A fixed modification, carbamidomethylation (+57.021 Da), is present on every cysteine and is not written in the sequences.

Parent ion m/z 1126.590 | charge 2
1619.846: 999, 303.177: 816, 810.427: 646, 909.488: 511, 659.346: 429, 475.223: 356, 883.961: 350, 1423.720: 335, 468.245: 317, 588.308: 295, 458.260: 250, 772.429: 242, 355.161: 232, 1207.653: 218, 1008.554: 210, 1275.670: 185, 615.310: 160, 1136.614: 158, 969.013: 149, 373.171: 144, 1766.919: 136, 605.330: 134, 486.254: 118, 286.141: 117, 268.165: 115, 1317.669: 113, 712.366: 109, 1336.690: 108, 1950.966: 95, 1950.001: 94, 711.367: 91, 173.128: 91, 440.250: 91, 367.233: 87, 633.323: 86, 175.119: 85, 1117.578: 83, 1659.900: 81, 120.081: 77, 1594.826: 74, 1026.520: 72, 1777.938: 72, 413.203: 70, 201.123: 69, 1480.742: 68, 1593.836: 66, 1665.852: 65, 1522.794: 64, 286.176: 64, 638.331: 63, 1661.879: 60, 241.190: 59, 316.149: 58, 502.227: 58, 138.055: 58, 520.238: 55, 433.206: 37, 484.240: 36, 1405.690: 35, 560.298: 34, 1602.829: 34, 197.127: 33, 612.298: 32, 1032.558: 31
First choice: SLDGLFPVSEAQVHLALGDQR (0.99)
Calculated monoisotopic mass: 2251.1597 Da
Intensity explained: 86%
From protein: Intercellular adhesion molecule 1 (ICAM1, P05362)
Species: Homo sapiens
Residues the ladder does not order: S1-L2, G18-D19
Peaks accounted for: 120.08: immonium F | 173.13: a2+ | 175.12: y1+ | 197.13: internal-PV | 201.12: b2+ | 286.14: internal-LDG | 303.18: y2+ | 316.15: b3+ | 355.16: b4-H2O+ | 373.17: b4+ | 413.20: internal-PVSE | 433.21: internal-DGLF | 458.26: a5+ | 468.25: b5-H2O+ | 475.22: y4+ | 484.24: internal-PVSEA | 486.25: b5+ | 560.30: y10-NH3++ | 588.31: y5+ | 605.33: a6+ | 612.30: internal-PVSEAQ | 615.31: b6-H2O+ | 633.32: b6+ | 659.35: y6+ | 712.37: y13++ | 772.43: y7+ | 810.43: y15++ | 883.96: y16++ | 909.49: y8+ | 969.01: y18++ | 1008.55: y9+ | 1026.52: y19++ | 1117.58: prec-H2O++ | 1136.61: y10+ | 1207.65: y11+ | 1336.69: y12+ | 1423.72: y13+ | 1480.74: b14+ | 1522.79: y14+ | 1593.84: b15+ | 1594.83: b15+ M+1 | 1602.83: y15-NH3+ | 1619.85: y15+ | 1766.92: y16+ | 1777.94: b17+ | 1950.00: b19+

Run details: Species sampled: Homo sapiens. Fragmentation: HCD.